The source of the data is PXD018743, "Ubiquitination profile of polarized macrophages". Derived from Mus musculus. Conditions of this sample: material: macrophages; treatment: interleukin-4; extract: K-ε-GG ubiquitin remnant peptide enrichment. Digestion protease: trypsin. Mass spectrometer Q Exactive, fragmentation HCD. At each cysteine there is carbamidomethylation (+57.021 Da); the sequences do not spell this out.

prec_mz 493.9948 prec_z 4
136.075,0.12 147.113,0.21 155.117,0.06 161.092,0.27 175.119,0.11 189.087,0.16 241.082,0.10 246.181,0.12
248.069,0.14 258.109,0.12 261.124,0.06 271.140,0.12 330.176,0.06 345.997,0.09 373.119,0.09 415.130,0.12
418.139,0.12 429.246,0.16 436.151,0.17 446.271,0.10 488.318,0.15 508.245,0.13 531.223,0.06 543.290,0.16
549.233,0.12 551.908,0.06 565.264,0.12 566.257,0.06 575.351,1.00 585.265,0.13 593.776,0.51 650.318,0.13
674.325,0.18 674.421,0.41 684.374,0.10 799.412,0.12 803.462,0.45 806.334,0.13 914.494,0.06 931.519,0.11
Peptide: AK[GG]SAAMLGNSEDHTALSR 99%
Molecular formula: C79H133N27O30S
Error: +3.5 ppm
Explained intensity: 29%
Backbone bonds with an ion: 9 of 17
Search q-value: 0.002
From protein: Sorting nexin-2 (Snx2, Q9CWK8)
Location: 345-362
Organism: Mus musculus
Peptide ends: one end was not made by the enzyme
Residues whose order the peaks leave open: A1-A5, S10-E11, H13-T14, A15-S17
Fragment matches:
mz,ion
175.119,y1
429.246,y4-NH3
446.271,y4
508.245,y9²⁺
543.290,b5
565.264,y10²⁺
585.265,y11-NH3²⁺
593.776,y11²⁺
650.318,y12²⁺
674.325,b6
684.374,y6
799.412,y7